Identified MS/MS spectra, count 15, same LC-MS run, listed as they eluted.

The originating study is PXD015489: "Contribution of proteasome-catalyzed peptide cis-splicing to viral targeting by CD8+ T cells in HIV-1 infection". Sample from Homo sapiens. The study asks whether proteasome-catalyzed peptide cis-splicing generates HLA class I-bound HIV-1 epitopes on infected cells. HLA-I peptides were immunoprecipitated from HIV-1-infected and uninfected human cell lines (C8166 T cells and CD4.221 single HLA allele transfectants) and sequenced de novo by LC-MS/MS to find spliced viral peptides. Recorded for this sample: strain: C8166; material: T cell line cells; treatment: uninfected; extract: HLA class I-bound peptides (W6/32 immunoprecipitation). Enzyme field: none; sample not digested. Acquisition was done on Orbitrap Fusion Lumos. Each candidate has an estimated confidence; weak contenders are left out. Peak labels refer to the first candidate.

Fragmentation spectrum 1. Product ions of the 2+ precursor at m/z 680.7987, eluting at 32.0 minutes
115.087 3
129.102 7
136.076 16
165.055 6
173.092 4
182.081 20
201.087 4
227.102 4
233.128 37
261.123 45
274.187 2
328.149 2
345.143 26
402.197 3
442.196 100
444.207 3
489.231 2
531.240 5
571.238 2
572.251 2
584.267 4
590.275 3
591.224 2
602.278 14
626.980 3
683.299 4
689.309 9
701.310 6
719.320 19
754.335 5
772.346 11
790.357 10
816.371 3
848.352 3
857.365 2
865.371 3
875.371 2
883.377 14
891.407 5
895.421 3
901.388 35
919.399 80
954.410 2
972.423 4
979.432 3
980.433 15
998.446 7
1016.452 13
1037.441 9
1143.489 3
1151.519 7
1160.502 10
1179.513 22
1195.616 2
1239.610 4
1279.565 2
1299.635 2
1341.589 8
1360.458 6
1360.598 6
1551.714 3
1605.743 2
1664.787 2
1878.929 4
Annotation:
136.076 → imm. Y
173.092 → a2
182.081 → y1
201.087 → b2
227.102 → int(EP)
233.128 → int(PY-CO)
261.123 → int(PY)
328.149 → int(TEP)
345.143 → y2
402.197 → int(KDSA)
442.196 → y3
444.207 → b4
531.240 → b5
571.238 → y4
584.267 → b6-H2O
602.278 → b6
689.309 → b7
772.346 → b8-H2O
790.357 → b8
891.407 → a9
901.388 → b9-H2O
919.399 → b9
998.446 → b10-H2O
1016.452 → b10
1143.489 → y10-NH3
1151.519 → a11
1160.502 → y10
1179.513 → b11
Top hit: AEKDSASTEPYY
ID confidence: confident, 99%
Mods: none; Calculated mass: 1359.5830 Da; Residues whose order the peaks leave open: A1-E2, K3-D4

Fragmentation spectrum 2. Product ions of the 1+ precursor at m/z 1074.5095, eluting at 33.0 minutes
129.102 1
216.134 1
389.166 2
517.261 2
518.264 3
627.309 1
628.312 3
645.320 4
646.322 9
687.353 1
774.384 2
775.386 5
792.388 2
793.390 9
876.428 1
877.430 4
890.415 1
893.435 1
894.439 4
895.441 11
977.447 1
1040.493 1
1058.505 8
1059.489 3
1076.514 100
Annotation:
389.166 → b4
517.261 → b5
627.309 → b6-H2O
645.320 → b6
774.384 → b7-H2O
792.388 → b7
893.435 → b8
Top hit: VSDSKQFTY
ID confidence: fairly confident, 90%
Mods: none; Calculated mass: 1073.5029 Da; Residues whose order the peaks leave open: V1-S4

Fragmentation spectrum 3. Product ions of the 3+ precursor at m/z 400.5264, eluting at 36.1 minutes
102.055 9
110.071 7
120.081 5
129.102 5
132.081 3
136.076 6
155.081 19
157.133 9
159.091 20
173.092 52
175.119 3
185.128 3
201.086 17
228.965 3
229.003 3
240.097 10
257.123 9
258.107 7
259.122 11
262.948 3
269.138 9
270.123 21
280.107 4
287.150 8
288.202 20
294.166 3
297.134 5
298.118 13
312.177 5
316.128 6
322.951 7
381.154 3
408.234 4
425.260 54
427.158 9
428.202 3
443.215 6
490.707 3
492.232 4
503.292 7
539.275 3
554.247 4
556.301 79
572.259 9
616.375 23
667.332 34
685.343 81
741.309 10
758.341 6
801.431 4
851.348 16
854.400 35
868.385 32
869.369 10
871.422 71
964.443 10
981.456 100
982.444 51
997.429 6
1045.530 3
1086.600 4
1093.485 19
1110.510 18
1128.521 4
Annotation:
102.055 → imm. E
110.071 → imm. H
159.091 → imm. W
173.092 → a2
201.086 → b2
240.097 → int(EQ-H2O)
258.107 → int(EQ)
288.202 → y2
294.166 → int(HR)
298.118 → int(WE-H2O)
316.128 → int(WE)
408.234 → y3-NH3
425.260 → y3
539.275 → y4-NH3
554.247 → int(EMHR)
556.301 → y4
667.332 → y5-H2O
685.343 → y5
854.400 → y6-NH3
871.422 → y6
982.444 → y7-NH3
1110.510 → y8-H2O
1128.521 → y8
Top hit: AEQWEMHRL
ID confidence: confident, 99%
Mods: none; Calculated mass: 1198.5553 Da; Residues whose order the peaks leave open: R8-L9

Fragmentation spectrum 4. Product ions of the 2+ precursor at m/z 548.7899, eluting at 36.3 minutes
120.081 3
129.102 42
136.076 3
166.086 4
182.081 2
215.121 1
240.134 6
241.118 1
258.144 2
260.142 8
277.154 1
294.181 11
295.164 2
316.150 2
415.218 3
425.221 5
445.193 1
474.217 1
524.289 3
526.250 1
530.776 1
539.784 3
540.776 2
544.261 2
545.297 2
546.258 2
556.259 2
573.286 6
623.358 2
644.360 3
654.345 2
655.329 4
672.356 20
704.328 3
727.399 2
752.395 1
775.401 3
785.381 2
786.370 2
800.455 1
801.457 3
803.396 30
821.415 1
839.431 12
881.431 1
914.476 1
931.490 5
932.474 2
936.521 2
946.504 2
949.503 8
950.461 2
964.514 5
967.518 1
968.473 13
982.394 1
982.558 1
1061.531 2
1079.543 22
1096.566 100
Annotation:
120.081 → imm. F
166.086 → y1
240.134 → b2-H2O
241.118 → b2-NH3
258.144 → b2
277.154 → y2-NH3
294.181 → y2
316.150 → int(SEV)
415.218 → int(SEVV)
425.221 → y3
445.193 → int(ESEV)
474.217 → b4
524.289 → y4
539.784 → precursor-H2O 2+
556.259 → b5-NH3
573.286 → b5
623.358 → y5
644.360 → a6
654.345 → b6-H2O
655.329 → b6-NH3
672.356 → b6
752.395 → y6
775.401 → a7
785.381 → b7-H2O
786.370 → b7-NH3
803.396 → b7
821.415 → y7-H2O
839.431 → y7
931.490 → b8
950.461 → y8-H2O
968.473 → y8
1096.566 → precursor
Top hit: KESEVVMKF
ID confidence: confident, 99%
Mods: none; Calculated mass: 1095.5634 Da; Residues whose order the peaks leave open: none

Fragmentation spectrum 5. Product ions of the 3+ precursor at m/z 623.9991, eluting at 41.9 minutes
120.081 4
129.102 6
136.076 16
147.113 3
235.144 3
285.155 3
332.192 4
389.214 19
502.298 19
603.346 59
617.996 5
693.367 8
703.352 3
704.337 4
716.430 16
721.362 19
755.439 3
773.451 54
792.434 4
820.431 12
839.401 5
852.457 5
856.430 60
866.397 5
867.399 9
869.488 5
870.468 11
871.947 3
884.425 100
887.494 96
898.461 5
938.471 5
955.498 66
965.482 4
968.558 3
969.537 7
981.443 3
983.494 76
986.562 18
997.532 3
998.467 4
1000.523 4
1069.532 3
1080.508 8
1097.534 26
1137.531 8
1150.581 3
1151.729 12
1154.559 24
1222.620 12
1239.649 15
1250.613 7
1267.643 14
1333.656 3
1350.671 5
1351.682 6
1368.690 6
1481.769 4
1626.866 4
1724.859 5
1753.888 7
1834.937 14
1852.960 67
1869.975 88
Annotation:
120.081 → imm. F
129.102 → y1-H2O
136.076 → imm. Y
147.113 → y1
285.155 → int(NGL)
332.192 → y3
389.214 → y4
502.298 → y5
603.346 → y6
617.996 → precursor-H2O 3+
693.367 → a6
703.352 → b6-H2O
704.337 → b6-NH3
716.430 → y7
721.362 → b6
755.439 → y8-H2O
773.451 → y8
856.430 → a7
867.399 → b7-NH3
869.488 → y9-H2O
870.468 → y9-NH3
884.425 → b7
887.494 → y9
955.498 → a8
965.482 → b8-H2O
968.558 → y10-H2O
969.537 → y10-NH3
983.494 → b8
986.562 → y10
1080.508 → b9-NH3
1097.534 → b9
1137.531 → b10-NH3
1154.559 → b10
1239.649 → a11
1250.613 → b11-NH3
1267.643 → b11
1350.671 → b12-H2O
1351.682 → b12-H2O 13C
1368.690 → b12
1481.769 → b13
1626.866 → y15
1724.859 → y16-NH3
1869.975 → precursor
Top hit: KDRSSFYVNGLTLGGQK
ID confidence: confident, 99%
Mods: none; Calculated mass: 1868.9745 Da; Residues whose order the peaks leave open: K1-D2, R3-F6, G15-Q16

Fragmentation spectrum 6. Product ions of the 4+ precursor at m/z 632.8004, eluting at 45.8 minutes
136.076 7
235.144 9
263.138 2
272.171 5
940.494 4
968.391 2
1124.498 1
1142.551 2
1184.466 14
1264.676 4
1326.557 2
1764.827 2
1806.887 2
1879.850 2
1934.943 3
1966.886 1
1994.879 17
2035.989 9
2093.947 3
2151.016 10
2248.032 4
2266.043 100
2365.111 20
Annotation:
136.076 → imm. Y
235.144 → a2
263.138 → b2
272.171 → y2
940.494 → y9
1142.551 → y11
1806.887 → y16
1934.943 → y17
2035.989 → y18
2151.016 → y19
2248.032 → y20-H2O
2266.043 → y20
2365.111 → y21
Top hit: YVDDTQFVRFDSDAASPRGEPR
ID confidence: fairly confident, 90%
Mods: none; Calculated mass: 2527.1728 Da; Residues whose order the peaks leave open: F7-D11, S12-D13, A14-E20, P21-R22

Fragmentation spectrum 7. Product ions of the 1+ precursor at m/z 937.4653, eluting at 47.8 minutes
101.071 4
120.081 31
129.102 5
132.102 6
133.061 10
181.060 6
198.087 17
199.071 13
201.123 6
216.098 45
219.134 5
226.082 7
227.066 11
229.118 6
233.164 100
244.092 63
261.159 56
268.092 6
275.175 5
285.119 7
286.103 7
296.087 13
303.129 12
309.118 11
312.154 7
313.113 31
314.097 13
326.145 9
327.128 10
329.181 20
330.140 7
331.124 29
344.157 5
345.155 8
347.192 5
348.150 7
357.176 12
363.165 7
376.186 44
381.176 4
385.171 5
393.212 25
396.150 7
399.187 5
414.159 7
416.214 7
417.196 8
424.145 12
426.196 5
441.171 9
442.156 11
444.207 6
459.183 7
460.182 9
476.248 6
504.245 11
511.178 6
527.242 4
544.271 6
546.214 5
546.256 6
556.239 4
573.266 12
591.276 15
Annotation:
101.071 → imm. Q
120.081 → imm. F
132.102 → y1
201.123 → y2-H2O
219.134 → y2
233.164 → a2
261.159 → b2
285.119 → int(SQS-H2O)
303.129 → int(SQS)
313.113 → int(DQS-H2O)
326.145 → int(QSQ-H2O)
329.181 → y3-H2O
331.124 → int(DQS)
344.157 → int(QSQ)
347.192 → y3
357.176 → int(IDQ)
376.186 → b3
416.214 → y4-H2O
417.196 → y4-NH3
444.207 → int(IDQS)
459.183 → int(DQSQ)
476.248 → a4
504.245 → b4
544.271 → y5-H2O
573.266 → b5-H2O
591.276 → b5
Top hit: FIDQSQSL
ID confidence: confident, 99%
Mods: none; Calculated mass: 936.4553 Da; Residues whose order the peaks leave open: F1-I2

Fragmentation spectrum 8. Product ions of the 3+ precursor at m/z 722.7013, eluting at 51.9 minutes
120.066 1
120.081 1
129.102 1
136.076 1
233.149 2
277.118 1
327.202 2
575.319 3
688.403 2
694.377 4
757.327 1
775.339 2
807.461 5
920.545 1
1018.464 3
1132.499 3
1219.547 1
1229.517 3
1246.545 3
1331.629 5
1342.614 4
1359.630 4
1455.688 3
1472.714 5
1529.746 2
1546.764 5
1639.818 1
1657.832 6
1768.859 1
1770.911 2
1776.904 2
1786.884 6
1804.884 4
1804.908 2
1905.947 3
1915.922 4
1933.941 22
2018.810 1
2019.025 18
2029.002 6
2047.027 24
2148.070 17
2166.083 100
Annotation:
120.066 → y1
120.081 → imm. F
233.149 → y2
277.118 → int(FE)
694.377 → y6
757.327 → b7-H2O
775.339 → b7
807.461 → y7
920.545 → y8
1018.464 → b9
1132.499 → b10
1229.517 → b11-NH3
1246.545 → b11
1331.629 → a12
1342.614 → b12-NH3
1359.630 → b12
1455.688 → b13-NH3
1472.714 → b13
1529.746 → b14
1639.818 → b15-H2O
1657.832 → b15
1776.904 → a16
1786.884 → b16-H2O
1804.908 → b16
1905.947 → a17
1915.922 → b17-H2O
1933.941 → b17
2019.025 → y18-H2O
2029.002 → b18-H2O
2047.027 → b18
2166.083 → precursor
Top hit: EGERAMTKDNNLLGKFELT
ID confidence: confident, 99%
Mods: none; Calculated mass: 2165.0787 Da; Residues whose order the peaks leave open: E1-T7, K8-D9

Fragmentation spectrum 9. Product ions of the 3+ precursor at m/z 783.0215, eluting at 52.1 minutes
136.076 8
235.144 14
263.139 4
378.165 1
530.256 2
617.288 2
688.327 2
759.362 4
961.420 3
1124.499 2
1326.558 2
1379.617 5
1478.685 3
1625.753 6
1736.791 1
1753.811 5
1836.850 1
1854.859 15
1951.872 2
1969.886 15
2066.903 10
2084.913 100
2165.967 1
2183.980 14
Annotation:
136.076 → imm. Y
235.144 → a2
263.139 → b2
378.165 → b3
530.256 → y4
617.288 → y5
688.327 → y6
759.362 → y7
961.420 → y9
1379.617 → y12
1478.685 → y13
1625.753 → y14
1736.791 → y15-NH3
1753.811 → y15
1836.850 → y16-H2O
1854.859 → y16
1951.872 → y17-H2O
1969.886 → y17
2066.903 → y18-H2O
2084.913 → y18
2165.967 → y19-H2O
2183.980 → y19
Top hit: YVDDTQFVRFDSDAASPREE
ID confidence: confident, 99%
Mods: none; Calculated mass: 2346.0400 Da; Residues whose order the peaks leave open: R9-D11, S12-D13, P17-E20

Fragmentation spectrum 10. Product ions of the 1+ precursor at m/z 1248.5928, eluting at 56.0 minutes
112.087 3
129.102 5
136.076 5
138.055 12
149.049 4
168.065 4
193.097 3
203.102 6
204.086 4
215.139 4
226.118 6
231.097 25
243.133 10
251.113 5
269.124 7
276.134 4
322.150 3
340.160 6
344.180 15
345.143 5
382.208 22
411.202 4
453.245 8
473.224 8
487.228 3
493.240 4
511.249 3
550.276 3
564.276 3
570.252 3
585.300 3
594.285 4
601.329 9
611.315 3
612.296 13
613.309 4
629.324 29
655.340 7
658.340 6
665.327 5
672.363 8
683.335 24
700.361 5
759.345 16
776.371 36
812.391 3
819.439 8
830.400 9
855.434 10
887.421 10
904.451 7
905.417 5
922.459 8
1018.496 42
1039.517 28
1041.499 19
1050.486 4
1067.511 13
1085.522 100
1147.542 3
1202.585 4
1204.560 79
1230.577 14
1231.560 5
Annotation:
112.087 → imm. R-NH3
136.076 → imm. Y
203.102 → a2
215.139 → int(EL-CO)
231.097 → b2
243.133 → int(EL)
276.134 → int(AFG)
344.180 → b3
345.143 → y2
473.224 → b4
601.329 → a5
611.315 → b5-H2O
612.296 → b5-NH3
629.324 → b5
672.363 → a6
683.335 → b6-NH3
700.361 → b6
759.345 → y6-NH3
776.371 → y6
830.400 → b7-NH3
887.421 → b8-NH3
904.451 → b8
905.417 → y7
1018.496 → y8
1039.517 → a9
1050.486 → b9-NH3
1067.511 → b9
1147.542 → y9
1230.577 → precursor-H2O
1231.560 → precursor-NH3
Top hit: TELERAFGYY
ID confidence: confident, 99%
Mods: none; Calculated mass: 1247.5823 Da; Residues whose order the peaks leave open: F7-G8

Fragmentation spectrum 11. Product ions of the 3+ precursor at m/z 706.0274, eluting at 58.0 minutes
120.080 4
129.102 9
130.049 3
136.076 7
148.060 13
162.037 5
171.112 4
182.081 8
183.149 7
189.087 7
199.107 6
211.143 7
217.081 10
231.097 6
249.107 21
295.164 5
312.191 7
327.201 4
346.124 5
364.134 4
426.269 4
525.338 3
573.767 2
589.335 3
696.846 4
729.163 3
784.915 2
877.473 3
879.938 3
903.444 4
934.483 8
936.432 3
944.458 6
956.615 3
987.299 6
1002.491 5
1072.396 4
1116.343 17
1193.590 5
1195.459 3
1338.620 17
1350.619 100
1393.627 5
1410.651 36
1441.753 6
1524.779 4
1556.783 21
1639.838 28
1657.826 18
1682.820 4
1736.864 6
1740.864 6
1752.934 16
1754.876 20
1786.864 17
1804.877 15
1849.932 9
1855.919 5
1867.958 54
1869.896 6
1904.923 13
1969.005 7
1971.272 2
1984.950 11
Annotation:
130.049 → y1-H2O
148.060 → y1
183.149 → a2
211.143 → b2
231.097 → y2-H2O
249.107 → y2
312.191 → b3
346.124 → y3-H2O
364.134 → y3
784.915 → b13 2+
934.483 → b16 2+
944.458 → y16-H2O 2+
1639.838 → b14
1752.934 → b15
1786.864 → y15-H2O
1804.877 → y15
1849.932 → b16-H2O
1867.958 → b16
1969.005 → b17
1984.950 → y17-H2O
Top hit: LPTPTIKWMKNEEALDTE
ID confidence: fairly confident, 90%
Mods: none; Calculated mass: 2115.0558 Da; Residues whose order the peaks leave open: L1-P2, P4-E13

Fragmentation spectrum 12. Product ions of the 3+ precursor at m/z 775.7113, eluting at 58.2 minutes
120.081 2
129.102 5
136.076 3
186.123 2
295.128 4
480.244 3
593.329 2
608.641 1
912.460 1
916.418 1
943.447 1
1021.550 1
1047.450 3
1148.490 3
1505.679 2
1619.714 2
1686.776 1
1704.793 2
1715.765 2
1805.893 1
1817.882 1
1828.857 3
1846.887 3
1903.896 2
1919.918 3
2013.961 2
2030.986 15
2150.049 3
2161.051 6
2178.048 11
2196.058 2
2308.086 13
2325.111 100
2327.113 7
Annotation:
120.081 → imm. F
136.076 → imm. Y
295.128 → y2
480.244 → y4
593.329 → y5
916.418 → b8
943.447 → b17-NH3 2+
1047.450 → b9
1148.490 → b10
1505.679 → b13
1619.714 → b14
1715.765 → b15-NH3
1805.893 → y16-NH3
1828.857 → b16-NH3
2013.961 → b18-NH3
2030.986 → b18
2150.049 → a19
2161.051 → b19-NH3
2178.048 → b19
2196.058 → y19-H2O
2325.111 → precursor
Top hit: (-17.03)-QVYEGERAMTKDNNLLGKFE
ID confidence: fairly confident, 90%
Mods: cyclisation to pyroglutamate on the N-terminus; Calculated mass: 2324.1107 Da; Residues whose order the peaks leave open: Q1-A8, K11-N13, G17-K18

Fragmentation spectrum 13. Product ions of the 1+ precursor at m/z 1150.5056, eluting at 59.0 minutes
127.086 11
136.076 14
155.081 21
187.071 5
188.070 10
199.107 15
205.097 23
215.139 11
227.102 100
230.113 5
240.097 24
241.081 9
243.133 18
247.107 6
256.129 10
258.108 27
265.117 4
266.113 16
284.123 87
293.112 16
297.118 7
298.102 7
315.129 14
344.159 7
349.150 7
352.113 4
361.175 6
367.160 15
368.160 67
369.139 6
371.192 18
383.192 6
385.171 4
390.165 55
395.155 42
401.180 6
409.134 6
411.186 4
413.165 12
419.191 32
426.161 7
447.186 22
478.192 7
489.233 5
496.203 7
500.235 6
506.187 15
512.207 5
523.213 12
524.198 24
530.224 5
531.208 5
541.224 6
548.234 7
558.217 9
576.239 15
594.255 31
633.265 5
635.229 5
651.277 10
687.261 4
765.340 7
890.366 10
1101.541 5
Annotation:
136.076 → imm. Y
205.097 → y1
215.139 → a2
243.133 → b2
266.113 → int(EGP-H2O)
284.123 → int(EGP)
297.118 → int(QEG-H2O)
315.129 → int(QEG)
368.160 → y2
371.192 → b3
390.165 → int(PEY)
413.165 → int(EGPE)
447.186 → int(GPEY)
500.235 → b4
576.239 → y4-H2O
594.255 → y4
633.265 → y5-H2O
651.277 → y5
765.340 → b7-H2O
890.366 → y7-H2O
Top hit: IEQEGPEYW
ID confidence: confident, 99%
Mods: none; Calculated mass: 1149.4979 Da; Residues whose order the peaks leave open: I1-E2, P6-E7

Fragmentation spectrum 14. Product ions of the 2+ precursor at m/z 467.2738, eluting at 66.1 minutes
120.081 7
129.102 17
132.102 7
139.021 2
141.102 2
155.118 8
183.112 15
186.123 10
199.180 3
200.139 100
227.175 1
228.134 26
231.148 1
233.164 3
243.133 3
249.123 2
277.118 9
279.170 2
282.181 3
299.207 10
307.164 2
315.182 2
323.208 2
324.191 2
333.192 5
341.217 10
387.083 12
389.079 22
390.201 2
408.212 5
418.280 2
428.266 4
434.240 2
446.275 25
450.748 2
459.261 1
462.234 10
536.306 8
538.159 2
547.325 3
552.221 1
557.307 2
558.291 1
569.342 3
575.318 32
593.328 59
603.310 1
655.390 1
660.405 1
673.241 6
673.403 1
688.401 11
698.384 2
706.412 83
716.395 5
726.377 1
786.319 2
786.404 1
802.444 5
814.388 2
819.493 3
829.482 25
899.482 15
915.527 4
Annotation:
120.081 → imm. F
132.102 → y1
186.123 → int(GK)
199.180 → int(LL-CO)
200.139 → a2
227.175 → int(LL)
228.134 → b2
243.133 → y2-H2O
249.123 → int(FE-CO)
277.118 → int(FE)
299.207 → int(LGK)
323.208 → b3-H2O
324.191 → b3-NH3
333.192 → int(GKF)
341.217 → b3
390.201 → y3-H2O
408.212 → y3
446.275 → int(LGKF)
462.234 → int(GKFE)
536.306 → y4
575.318 → y5-H2O
593.328 → y5
655.390 → b6-H2O
673.403 → b6
688.401 → y6-H2O
706.412 → y6
802.444 → b7
819.493 → y7
Top hit: NLLGKFEL
ID confidence: confident, 99%
Mods: none; Calculated mass: 932.5331 Da; Residues whose order the peaks leave open: none

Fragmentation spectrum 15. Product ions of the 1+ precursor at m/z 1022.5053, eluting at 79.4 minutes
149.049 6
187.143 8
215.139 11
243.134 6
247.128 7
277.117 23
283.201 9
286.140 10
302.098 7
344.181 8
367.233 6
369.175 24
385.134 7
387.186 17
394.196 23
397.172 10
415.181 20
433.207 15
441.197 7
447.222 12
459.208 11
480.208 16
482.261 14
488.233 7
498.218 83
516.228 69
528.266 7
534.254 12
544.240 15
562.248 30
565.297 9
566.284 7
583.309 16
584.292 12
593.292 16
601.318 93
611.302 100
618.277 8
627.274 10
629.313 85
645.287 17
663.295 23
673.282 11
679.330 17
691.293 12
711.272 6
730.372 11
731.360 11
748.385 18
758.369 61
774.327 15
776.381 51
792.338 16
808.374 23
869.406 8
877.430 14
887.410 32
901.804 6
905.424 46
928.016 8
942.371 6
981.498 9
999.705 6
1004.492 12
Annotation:
187.143 → a2
215.139 → b2
243.134 → int(IE)
247.128 → y2
277.117 → int(FE)
286.140 → int(DGI)
302.098 → int(EDG)
344.181 → b3
394.196 → y3
415.181 → int(IEDG)
433.207 → int(DGIF)
441.197 → b4-H2O
447.222 → int(GIFE)
459.208 → b4
488.233 → a5
498.218 → b5-H2O
516.228 → b5
601.318 → a6
611.302 → b6-H2O
629.313 → b6
679.330 → y6
748.385 → a7
758.369 → b7-H2O
776.381 → b7
808.374 → y7
877.430 → a8
887.410 → b8-H2O
905.424 → b8
1004.492 → precursor-H2O
Top hit: TIEDGIFEV
ID confidence: confident, 99%
Mods: none; Calculated mass: 1021.4968 Da; Residues whose order the peaks leave open: T1-I2